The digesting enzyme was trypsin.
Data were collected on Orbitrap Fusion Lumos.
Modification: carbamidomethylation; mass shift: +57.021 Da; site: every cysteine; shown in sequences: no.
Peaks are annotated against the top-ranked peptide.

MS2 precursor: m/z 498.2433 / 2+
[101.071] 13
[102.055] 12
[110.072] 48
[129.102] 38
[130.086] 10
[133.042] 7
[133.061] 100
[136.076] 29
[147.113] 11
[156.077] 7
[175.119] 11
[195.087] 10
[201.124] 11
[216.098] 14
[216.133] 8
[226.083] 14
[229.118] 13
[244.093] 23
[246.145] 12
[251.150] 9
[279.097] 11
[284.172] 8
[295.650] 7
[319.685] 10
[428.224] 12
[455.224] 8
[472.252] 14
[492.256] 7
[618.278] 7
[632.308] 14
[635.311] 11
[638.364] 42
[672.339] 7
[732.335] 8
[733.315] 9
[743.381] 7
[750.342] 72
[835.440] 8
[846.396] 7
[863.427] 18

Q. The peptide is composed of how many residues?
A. The peptide is 8 residues long.

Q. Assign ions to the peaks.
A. 133.061 = y1 | 750.342 = b6 | 136.076 = imm. Y | 863.427 = b7 | 472.252 = b4 | 216.098 = internal SQ | 229.118 = y2-NH3 | 101.071 = imm. Q | 246.145 = y2 | 635.311 = b5 | 279.097 = internal YD | 733.315 = b6-NH3 | 455.224 = b4-NH3 | 216.133 = b2 | 732.335 = b6-H2O | 846.396 = b7-NH3

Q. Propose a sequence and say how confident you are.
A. KSQQYDLN [99%]